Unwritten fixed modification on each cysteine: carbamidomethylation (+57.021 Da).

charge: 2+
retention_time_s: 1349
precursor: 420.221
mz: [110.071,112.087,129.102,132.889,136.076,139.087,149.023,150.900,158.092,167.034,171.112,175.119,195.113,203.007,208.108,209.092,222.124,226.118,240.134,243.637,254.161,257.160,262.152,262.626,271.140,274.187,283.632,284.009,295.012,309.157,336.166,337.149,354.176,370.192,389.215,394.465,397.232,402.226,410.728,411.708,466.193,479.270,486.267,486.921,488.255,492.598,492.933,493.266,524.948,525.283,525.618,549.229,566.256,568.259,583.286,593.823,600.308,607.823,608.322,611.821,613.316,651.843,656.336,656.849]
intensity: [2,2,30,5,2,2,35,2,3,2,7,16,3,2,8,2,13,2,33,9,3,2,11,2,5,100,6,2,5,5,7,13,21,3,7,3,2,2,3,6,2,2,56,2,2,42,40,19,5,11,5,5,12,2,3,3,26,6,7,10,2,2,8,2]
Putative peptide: (-17.03)-QKNPDVR
Probability: 99%
Formula: C35H58N12O12 | Bond coverage: 5 of 6 | Organism: Homo sapiens | Neutral mass: 838.427 Da
Peak annotations: 175.119 y1, 274.187 y2, 389.215 y3, 486.267 y4, 243.637 y4++, 600.308 y5, 240.134 b2, 354.176 b3, 226.118 b4++, 566.256 b5, 283.632 b5++, 158.092 y1-NH3, 257.160 y2-NH3, 583.286 y5-NH3, 222.124 b2-H2O, 336.166 b3-H2O, 337.149 b3-NH3, 549.229 b5-NH3, 411.708 precursor-NH3++, 112.087 imm(R-NH3)

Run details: The biological material was derived from Homo sapiens. The digesting enzyme was trypsin. Spectra were acquired by HCD fragmentation.